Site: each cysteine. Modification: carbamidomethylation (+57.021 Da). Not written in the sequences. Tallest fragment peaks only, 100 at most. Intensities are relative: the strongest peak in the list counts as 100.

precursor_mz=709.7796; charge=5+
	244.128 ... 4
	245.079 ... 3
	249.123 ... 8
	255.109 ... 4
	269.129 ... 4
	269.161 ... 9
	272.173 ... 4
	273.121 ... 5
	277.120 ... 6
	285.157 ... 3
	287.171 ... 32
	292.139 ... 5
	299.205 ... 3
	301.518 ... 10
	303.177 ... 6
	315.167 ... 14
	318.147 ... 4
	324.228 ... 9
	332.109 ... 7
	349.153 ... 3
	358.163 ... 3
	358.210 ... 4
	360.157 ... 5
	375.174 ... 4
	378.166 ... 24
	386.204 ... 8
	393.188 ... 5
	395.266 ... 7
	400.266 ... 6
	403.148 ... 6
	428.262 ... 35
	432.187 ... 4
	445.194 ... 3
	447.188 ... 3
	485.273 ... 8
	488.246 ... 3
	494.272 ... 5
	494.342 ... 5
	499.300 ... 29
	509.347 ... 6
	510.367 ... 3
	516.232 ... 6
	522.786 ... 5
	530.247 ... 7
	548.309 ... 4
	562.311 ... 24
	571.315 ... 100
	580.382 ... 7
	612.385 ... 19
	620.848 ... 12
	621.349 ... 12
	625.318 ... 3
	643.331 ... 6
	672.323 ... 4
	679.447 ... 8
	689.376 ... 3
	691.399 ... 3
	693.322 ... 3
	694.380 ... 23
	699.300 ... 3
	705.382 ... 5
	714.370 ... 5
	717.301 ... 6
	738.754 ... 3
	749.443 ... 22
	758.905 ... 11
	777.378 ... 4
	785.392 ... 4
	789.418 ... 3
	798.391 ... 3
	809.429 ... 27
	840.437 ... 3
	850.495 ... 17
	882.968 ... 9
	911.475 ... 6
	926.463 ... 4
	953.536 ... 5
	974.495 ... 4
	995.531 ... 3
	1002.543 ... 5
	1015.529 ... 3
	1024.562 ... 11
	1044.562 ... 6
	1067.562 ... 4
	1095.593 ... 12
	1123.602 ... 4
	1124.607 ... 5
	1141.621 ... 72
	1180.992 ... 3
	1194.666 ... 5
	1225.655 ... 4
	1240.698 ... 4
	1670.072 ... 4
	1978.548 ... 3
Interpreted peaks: 428.262: y4; 499.300: y5 +A; 612.385: y6 +L; 749.443: y7 +H; 850.495: y8 +T; 494.272: y9(2+) +H; 1044.562: y10 +G; 522.786: y10(2+); 1141.621: y11 +P; 571.315: y11(2+); 1240.698: y12 +V; 620.848: y12(2+); 694.380: y13(2+) +F; 758.905: y14(2+) +E; 809.429: y15(2+) +T; 882.968: y16(2+) +F; 926.463: y17(2+) +S; 315.167: b4; 386.204: b5 +A; 717.301: b8 +SED; 1225.655: b13; 705.382: b15(2+) +IA; 485.273: y9-H2O(2+); 1123.602: y11-H2O; 1124.607: y11-NH3; 562.311: y11-H2O(2+); 974.495: y18-H2O(2+); 699.300: b8-H2O; 287.171: a4; 358.210: a5; 244.128: internal SGV; 245.079: internal ED; 249.123: internal FT; 255.109: internal ANS-H2O; 273.121: internal ANS; 277.120: internal EF; 285.157: internal VAN; 292.139: internal PGH; 299.205: internal IGK; 324.228: internal PII; 332.109: internal SED; 349.153: internal NSF; 358.163: internal EDI; 360.157: internal FTE-H2O; 378.166: internal FTE; 393.188: internal PGHT; 395.266: internal PIIA; 403.148: internal ASED; 445.194: internal SEDI; 530.247: internal PGHTH; 643.331: internal PGHTHL; 621.349: y12(2+) M+1
Top hit: ASGVASEDIGKPIIAVANSFTEFVPGHTHLAPVGR
ID confidence: 99%
Intensity explained: 77%
Bonds covered: 19 of 34
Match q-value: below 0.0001
Measured neutral mass: 3543.862 Da

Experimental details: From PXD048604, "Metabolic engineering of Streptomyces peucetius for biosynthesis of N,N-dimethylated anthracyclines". Sample organism: Streptomyces peucetius subsp. caesius. Digestion was done with trypsin. The mass spectrometer used was Q Exactive HF, with HCD as the fragmentation method.